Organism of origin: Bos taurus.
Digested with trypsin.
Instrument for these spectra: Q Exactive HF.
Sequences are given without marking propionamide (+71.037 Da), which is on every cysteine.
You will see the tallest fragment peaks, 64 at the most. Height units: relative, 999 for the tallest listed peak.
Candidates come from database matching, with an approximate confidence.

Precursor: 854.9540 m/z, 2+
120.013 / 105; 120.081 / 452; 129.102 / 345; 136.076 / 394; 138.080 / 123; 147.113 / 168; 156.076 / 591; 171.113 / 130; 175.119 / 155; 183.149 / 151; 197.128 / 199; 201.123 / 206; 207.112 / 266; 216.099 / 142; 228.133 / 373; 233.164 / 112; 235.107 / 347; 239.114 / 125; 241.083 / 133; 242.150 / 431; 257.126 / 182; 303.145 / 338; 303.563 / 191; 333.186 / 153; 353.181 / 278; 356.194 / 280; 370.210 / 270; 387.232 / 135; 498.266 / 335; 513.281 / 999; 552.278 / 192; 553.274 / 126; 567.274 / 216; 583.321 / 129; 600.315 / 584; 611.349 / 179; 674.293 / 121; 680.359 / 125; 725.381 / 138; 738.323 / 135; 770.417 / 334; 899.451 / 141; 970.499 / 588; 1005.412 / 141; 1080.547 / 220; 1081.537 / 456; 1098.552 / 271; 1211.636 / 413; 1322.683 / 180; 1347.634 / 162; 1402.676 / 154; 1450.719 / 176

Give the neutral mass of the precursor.
It is 1707.893 Da, since (m/z − 1.00728) × 2 gives that value.

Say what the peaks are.
513.28 -> y4, 156.08 -> y1, 970.50 -> y9, 600.32 -> y5, 1081.54 -> y10-NH3, 120.08 -> imm F, 242.15 -> b3, 1211.64 -> y11, 228.13 -> VQ internal, 303.15 -> y2, 498.27 -> b5, 770.42 -> y7, 356.19 -> VQQ internal, 353.18 -> b4-NH3, 1098.55 -> y10, 370.21 -> b4, 1080.55 -> y10-H2O, 201.12 -> LS internal, 257.13 -> QQ internal, 1322.68 -> y12-NH3, 611.35 -> b6, 1450.72 -> y13-NH3, 899.45 -> y8, 725.38 -> y13-H2O++, 171.11 -> AV internal

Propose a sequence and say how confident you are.
AAVQQLQAEGLSPLFH
Posterior probability: 0.99
Next best: none

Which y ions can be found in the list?
y1, y2, y4, y5, y7, y8, y9, y10 and y11.

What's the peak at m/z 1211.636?
The identity of the m/z 1211.636 peak is y11: the last 11 residues (LQAEGLSPLFH), charge 1+.

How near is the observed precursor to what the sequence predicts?
A theoretical m/z of 854.9545 puts the error at -0.6 ppm.

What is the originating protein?
Carbonyl reductase [NADPH] 1 (CBR1, Q3SZD7), residues 45 to 60.